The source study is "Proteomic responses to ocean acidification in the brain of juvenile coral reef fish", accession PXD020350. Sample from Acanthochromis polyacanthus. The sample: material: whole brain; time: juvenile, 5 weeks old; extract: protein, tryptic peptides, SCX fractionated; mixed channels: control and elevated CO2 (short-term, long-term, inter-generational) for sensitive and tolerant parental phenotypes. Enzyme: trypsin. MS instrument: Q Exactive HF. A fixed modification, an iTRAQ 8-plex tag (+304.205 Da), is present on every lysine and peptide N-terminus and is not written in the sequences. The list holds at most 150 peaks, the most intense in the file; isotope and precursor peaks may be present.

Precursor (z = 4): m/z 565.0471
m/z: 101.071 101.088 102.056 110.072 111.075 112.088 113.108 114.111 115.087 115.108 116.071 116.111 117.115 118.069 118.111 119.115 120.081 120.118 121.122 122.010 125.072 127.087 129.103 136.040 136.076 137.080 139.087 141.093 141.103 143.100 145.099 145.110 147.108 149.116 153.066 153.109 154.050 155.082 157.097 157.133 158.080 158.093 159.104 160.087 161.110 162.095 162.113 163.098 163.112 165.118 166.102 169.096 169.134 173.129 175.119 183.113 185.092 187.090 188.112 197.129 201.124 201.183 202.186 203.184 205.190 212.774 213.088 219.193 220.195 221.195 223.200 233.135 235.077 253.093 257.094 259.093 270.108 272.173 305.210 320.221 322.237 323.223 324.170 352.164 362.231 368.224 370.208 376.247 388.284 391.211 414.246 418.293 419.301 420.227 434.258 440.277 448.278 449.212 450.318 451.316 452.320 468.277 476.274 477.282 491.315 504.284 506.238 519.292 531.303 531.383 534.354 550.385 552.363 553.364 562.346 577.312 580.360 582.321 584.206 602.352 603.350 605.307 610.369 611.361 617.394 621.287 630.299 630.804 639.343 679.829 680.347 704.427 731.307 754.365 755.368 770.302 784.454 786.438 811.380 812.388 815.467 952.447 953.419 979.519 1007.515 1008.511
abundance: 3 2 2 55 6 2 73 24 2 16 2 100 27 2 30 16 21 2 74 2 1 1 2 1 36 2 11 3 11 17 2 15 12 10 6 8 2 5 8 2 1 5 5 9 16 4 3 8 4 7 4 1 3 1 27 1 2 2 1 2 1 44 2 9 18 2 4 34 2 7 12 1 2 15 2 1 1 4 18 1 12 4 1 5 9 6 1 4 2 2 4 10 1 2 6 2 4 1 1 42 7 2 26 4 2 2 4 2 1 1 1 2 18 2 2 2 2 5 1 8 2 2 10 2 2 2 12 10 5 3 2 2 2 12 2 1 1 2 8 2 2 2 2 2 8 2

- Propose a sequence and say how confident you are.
  GNYDGPVHDVISM(ox)TK (firm, 99%)

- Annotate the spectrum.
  {"451.316": "y1", "552.363": "y2", "786.438": "y4", "362.231": "b1", "476.274": "b2", "639.343": "b3", "754.365": "b4", "811.380": "b5", "1007.515": "b7", "630.299": "b9^2+", "679.829": "b10^2+", "534.354": "y2-H2O", "621.287": "b9-H2O^2+", "448.278": "a2", "270.108": "int DGP", "449.212": "int PVHD", "110.072": "imm. H", "136.076": "imm. Y", "305.210": "intact tag", "113.108": "reporter", "114.111": "reporter", "115.108": "reporter", "116.111": "reporter", "117.115": "reporter", "118.111": "reporter", "119.115": "reporter", "120.118": "reporter", "121.122": "reporter", "111.075": "imm. H isotope", "137.080": "imm. Y isotope", "452.320": "y1 isotope", "477.282": "b2 isotope", "553.364": "y2 isotope", "630.804": "b9^2+ isotope", "755.368": "b4 isotope", "812.388": "b5 isotope", "1008.511": "b7 isotope"}

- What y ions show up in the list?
  y1, y2 and y4.

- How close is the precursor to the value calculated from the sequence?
  Theoretical m/z = 565.0490, thus error = -3.4 ppm.

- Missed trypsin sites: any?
  It has none.